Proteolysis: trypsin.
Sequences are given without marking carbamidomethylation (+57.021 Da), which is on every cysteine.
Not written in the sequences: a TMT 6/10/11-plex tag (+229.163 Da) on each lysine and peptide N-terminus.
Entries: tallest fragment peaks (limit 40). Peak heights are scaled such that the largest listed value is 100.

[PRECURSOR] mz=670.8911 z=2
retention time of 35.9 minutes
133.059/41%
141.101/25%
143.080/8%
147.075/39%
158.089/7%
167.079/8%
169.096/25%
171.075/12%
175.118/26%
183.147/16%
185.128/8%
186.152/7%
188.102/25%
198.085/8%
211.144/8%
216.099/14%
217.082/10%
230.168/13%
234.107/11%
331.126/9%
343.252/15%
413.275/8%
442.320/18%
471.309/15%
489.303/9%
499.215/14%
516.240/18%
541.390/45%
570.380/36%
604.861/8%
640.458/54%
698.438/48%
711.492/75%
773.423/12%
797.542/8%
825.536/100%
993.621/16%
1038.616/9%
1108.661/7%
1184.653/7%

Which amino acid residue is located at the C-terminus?
Asparagine (N)

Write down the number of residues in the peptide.
Its length is 11 residues.

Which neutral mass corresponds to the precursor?
Using (m/z − 1.00728) × 2, the mass is 1339.768 Da.

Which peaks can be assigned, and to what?
y1 = 133.059, int(PA-CO) = 141.101, int(PA) = 169.096, y2-H2O = 216.099, y2-NH3 = 217.082, whole tag = 230.168, y2 = 234.107, y3-NH3 = 331.126, b1 = 343.252, b2 = 442.320, y5-NH3 = 499.215, y5 = 516.240, b3 = 541.390, b4 = 640.458, b5 = 711.492, a6 = 797.542, b6 = 825.536, b8 = 993.621

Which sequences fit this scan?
{"IVVVANPANTN": "99%"}

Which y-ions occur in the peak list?
y1, y2 and y5.